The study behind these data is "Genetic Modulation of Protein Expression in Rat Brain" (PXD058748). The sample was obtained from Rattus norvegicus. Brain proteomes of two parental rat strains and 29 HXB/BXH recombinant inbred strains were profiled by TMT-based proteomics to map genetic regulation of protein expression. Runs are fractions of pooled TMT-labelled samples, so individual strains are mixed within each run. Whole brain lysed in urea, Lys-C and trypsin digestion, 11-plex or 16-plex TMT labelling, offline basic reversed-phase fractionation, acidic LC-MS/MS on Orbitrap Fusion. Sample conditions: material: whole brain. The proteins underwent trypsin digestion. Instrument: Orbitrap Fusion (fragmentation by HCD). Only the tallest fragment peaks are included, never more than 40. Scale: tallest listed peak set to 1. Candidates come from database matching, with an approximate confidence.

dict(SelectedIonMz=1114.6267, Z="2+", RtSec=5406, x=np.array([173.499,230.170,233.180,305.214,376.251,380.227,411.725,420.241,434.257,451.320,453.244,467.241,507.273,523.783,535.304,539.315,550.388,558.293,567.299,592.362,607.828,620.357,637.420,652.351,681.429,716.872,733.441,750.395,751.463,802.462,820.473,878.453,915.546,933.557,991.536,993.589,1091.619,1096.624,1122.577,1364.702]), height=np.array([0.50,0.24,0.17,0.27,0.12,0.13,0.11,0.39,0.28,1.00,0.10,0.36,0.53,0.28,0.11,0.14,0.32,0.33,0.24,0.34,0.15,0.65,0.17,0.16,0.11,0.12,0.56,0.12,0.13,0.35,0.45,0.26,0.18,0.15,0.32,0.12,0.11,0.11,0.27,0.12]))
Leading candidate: [+304.2071]-ETSQQLMIELNSVK[+304.2071] - 0.99
Formula: C84[13C]14H168N20[15N]4O31S
Monoisotopic mass: 2227.2379 Da
Precursor mass error: +0.4 ppm
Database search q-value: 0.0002
Peak identities: 305.214 = cleaved tag, 434.257 = b1, 451.320 = y1, 535.304 = b2, 550.388 = y2, 637.420 = y3, 750.395 = b4, 751.463 = y4, 878.453 = b5, 991.536 = b6, 993.589 = y6, 1122.577 = b7, 1364.702 = b9